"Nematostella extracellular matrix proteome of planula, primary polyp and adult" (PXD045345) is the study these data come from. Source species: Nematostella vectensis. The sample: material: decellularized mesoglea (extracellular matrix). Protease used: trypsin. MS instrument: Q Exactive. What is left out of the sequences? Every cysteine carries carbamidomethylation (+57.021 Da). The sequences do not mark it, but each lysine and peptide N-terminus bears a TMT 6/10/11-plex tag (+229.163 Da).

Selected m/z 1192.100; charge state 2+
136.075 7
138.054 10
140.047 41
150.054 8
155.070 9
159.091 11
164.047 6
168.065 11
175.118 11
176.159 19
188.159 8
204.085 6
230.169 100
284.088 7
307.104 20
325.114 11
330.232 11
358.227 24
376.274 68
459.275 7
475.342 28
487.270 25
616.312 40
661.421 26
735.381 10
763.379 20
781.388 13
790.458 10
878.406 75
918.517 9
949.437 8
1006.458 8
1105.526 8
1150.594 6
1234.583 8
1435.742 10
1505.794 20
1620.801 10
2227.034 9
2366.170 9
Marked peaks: 376.274 -> y1 +K; 475.342 -> y2 +V; 661.421 -> y3 +W; 790.458 -> y4 +E; 918.517 -> y5 +Q; 1505.794 -> y11; 1620.801 -> y12 +N[+0.9840]; 358.227 -> b1 +Q; 487.270 -> b2 +E; 616.312 -> b3 +E; 763.379 -> b4 +F; 878.406 -> b5 +N[+0.9840]; 949.437 -> b6 +A; 1006.458 -> b7 +G; 1105.526 -> b8 +V; 330.232 -> a1; 459.275 -> a2; 735.381 -> a4; 159.091 -> imm(W); 230.169 -> whole tag
Best match: QEEFN[+0.9840]AGVQTMQEWVK 99%
Mods: deamidation on N5
Chemical formula: C100[13C]8H165N23[15N]2O33S
Calculated mass: 2382.1931 Da
Cleavages seen: 13 of 15
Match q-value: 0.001
Measured neutral mass: 2382.185 Da